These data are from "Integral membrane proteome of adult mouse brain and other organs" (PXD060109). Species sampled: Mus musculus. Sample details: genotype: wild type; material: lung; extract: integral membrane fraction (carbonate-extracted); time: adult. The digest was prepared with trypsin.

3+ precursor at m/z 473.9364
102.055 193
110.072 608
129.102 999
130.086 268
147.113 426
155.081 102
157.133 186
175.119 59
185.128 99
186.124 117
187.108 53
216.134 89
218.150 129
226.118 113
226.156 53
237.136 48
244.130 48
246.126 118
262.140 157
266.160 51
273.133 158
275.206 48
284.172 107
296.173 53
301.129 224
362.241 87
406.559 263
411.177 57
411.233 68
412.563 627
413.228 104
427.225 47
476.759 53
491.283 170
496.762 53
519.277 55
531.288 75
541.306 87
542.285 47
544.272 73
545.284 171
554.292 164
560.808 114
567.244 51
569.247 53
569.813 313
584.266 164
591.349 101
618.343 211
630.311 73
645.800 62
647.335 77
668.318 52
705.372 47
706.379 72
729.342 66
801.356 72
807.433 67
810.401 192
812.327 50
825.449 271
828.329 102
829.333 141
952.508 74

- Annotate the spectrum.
  129.102 (y1-H2O), 412.563 (y12³⁺), 110.072 (H immonium), 147.113 (y1), 569.813 (y11²⁺), 825.449 (y7), 130.086 (y1-NH3), 618.343 (y12²⁺), 157.133 (a2), 226.118 (APG internal), 284.172 (y2), 413.228 (y7²⁺), 185.128 (b2), 541.306 (y10²⁺), 411.233 (PGAGK internal), 296.173 (y5²⁺), 266.160 (y2-H2O), 542.285 (PHAHV internal)

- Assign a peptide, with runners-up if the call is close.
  {"IAPGAGKPHAHVHK": "99%"}
Apparently also in the isolation window: HYQGTVDK/2 at m/z 474.23, with 262.140 (y2), 301.129 (b2), 519.277 (y5), 647.335 (y6), 801.356 (b7), 810.401 (y7)